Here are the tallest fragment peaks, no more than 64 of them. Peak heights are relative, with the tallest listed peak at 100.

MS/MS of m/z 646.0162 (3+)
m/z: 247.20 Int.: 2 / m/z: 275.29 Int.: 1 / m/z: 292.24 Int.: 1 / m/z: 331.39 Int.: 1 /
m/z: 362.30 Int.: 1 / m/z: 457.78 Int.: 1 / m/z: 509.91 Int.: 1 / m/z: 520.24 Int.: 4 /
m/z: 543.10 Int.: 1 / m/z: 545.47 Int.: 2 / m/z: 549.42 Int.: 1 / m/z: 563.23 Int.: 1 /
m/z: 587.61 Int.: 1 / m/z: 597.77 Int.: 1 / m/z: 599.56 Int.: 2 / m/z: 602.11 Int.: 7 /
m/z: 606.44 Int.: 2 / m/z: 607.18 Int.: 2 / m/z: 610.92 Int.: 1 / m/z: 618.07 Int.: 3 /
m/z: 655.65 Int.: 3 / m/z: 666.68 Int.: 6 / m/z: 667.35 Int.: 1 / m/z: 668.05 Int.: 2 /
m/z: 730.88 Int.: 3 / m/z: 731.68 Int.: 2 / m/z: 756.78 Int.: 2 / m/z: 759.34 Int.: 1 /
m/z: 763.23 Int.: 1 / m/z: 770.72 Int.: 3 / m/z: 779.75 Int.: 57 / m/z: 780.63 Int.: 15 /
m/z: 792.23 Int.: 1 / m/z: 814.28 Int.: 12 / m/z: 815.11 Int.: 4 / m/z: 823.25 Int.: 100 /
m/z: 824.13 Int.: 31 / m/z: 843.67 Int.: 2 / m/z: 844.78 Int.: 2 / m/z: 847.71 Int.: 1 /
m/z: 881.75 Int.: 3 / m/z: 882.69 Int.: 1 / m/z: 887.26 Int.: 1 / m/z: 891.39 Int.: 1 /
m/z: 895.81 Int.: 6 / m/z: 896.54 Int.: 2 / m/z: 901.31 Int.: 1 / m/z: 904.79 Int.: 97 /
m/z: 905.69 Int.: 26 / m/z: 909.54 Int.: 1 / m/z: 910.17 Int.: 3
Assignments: 545.47 (y10++), 666.68 (y12++ +EI), 730.88 (y13++ +E), 779.75 (y14++ +P), 520.24 (y14+++), 823.25 (y15++ +S), 904.79 (y16++ +Y), 881.75 (b16++), 814.28 (y15-H2O++ or y15-NH3++)
Matches: {"KYSPEEIAMATVTALRR": "99%"}
Precursor error: +1.0 ppm; Backbone bonds with an ion: 7 of 16; Measured neutral mass: 1935.027 Da

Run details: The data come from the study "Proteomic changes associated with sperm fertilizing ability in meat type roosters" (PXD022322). The sample is from Gallus gallus. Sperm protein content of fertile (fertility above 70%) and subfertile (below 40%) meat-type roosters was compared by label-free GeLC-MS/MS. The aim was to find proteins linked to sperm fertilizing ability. Recorded for this sample: material: spermatozoa. Digestion: trypsin. The peptides were measured on LTQ Orbitrap Velos. Fragments were measured at unit resolution, so match them within 0.5 m/z.